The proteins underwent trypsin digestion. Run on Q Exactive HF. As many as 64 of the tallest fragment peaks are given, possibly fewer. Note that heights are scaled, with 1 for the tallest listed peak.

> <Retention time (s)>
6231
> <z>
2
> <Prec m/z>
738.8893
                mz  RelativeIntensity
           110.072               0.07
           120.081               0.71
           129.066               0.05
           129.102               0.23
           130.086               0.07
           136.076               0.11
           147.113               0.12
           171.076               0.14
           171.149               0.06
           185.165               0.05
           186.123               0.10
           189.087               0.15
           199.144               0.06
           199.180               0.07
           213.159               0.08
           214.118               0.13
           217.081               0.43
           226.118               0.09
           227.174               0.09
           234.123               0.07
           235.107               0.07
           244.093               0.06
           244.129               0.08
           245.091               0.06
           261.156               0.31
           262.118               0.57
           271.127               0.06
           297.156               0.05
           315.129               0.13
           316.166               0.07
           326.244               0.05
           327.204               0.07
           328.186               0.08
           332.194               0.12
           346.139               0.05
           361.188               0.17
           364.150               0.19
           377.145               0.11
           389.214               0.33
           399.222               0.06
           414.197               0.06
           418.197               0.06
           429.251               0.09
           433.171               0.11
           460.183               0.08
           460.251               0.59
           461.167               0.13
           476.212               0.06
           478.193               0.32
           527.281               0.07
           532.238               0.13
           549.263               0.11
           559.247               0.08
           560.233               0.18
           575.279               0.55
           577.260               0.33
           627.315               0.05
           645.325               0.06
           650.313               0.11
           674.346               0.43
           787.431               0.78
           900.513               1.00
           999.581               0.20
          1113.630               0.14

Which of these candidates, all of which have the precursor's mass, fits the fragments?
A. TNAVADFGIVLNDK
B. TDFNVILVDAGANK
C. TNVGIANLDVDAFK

Option B: TDFNVILVDAGANK.

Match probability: 99%
Ion assignments: 120.081 is immonium F; 129.066 is int AG; 129.102 is y1-18; 130.086 is y1-17; 147.113 is y1; 185.165 is int VI-28; 186.123 is int NV-28; 189.087 is a2; 199.180 is int IL-28; 213.159 is int VI; 214.118 is int NV; 217.081 is b2; 227.174 is int IL; 234.123 is int FN-28; 244.093 is int DAG; 244.129 is y2-17; 261.156 is y2; 262.118 is int FN; 315.129 is int DAGA; 326.244 is int VIL; 327.204 is int NVI; 328.186 is int LVD; 332.194 is y3; 346.139 is b3-18; 361.188 is int FNV; 364.150 is b3; 377.145 is int DFN; 389.214 is y4; 399.222 is int LVDA; 460.183 is b4-18; 460.251 is y5; 461.167 is b4-17; 476.212 is int DFNV; 478.193 is b4; 549.263 is a5; 559.247 is b5-18; 560.233 is b5-17; 575.279 is y6; 577.260 is b5; 674.346 is y7; 787.431 is y8; 900.513 is y9; 999.581 is y10; 1113.630 is y11